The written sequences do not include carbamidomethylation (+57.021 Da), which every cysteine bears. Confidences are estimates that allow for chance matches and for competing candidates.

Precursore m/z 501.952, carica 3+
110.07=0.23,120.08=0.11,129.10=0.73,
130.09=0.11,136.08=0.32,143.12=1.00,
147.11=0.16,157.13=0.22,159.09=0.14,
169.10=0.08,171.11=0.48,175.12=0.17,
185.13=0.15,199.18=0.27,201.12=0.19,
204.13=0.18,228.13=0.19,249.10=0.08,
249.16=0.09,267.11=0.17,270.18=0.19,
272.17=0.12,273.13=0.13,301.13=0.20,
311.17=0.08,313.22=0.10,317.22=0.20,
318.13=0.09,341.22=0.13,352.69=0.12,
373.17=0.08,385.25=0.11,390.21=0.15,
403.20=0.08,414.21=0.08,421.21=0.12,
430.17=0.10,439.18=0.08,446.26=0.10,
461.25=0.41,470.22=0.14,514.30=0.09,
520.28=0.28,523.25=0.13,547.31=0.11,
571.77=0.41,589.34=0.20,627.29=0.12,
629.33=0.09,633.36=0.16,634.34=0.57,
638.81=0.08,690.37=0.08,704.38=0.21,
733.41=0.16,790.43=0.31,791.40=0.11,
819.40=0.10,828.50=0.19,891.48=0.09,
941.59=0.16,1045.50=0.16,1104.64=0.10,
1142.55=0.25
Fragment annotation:
147.11 → y1
204.13 → y2
317.22 → y3
446.26 → y4
547.31 → y5
634.34 → y6
733.41 → y7
790.43 → y8
891.48 → y9
171.11 → b2
228.13 → b3
341.22 → b4
129.10 → y1-H2O
130.09 → y1-NH3
143.12 → a2
313.22 → a4
270.18 → VGI internal
318.13 → STE internal
Top candidate: AVGIVATTGVSTEIGK as its M+1 isotope
Match probability: 90%
Close rivals: none found
PTMs: none
Backbone bonds with an ion: 12 of 15
Observed mass: 1502.834 Da (M+1 peak)

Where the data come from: The sample was sourced from Mus musculus. Digestion protease: trypsin. These are HCD spectra acquired on Q Exactive HF.